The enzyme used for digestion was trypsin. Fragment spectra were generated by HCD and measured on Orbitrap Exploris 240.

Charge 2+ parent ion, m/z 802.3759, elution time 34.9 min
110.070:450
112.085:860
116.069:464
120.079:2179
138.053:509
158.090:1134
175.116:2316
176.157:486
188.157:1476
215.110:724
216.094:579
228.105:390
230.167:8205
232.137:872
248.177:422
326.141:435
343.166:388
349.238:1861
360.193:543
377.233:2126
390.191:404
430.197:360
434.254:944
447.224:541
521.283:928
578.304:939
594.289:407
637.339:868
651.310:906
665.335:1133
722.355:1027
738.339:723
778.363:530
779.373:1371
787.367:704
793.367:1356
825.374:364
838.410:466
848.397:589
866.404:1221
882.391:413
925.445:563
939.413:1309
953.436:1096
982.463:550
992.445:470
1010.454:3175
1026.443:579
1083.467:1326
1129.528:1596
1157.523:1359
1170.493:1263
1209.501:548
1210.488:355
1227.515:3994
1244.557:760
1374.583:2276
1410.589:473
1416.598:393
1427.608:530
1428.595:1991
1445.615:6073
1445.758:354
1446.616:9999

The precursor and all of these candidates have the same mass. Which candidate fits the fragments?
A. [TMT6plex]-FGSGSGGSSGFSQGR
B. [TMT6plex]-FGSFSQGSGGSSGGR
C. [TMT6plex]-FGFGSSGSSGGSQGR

Option: A; peptide: [TMT6plex]-FGSGSGGSSGFSQGR.

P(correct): 99%
Peak annotations:
112.085  imm(R-NH3)
120.079  imm(F)
158.090  y1-NH3
175.116  y1
215.110  y2-NH3
216.094  internal SQ
230.167  whole tag
232.137  y2
343.166  y3-NH3
349.238  a1
360.193  y3
377.233  b1
430.197  y4-NH3
434.254  b2
447.224  y4
521.283  b3
578.304  b4
594.289  y5
637.339  a5
651.310  y6
665.335  b5
722.355  b6
738.339  y7
779.373  b7
793.367  p-H2O++
825.374  y8
838.410  a8
848.397  b8-H2O
866.404  b8
882.391  y9
925.445  a9
939.413  y10
953.436  b9
982.463  a10
992.445  b10-H2O
1010.454  b10
1026.443  y11
1083.467  y12
1129.528  a11
1157.523  b11
1170.493  y13
1209.501  y14-H2O
1210.488  y14-NH3
1227.515  y14
1244.557  b12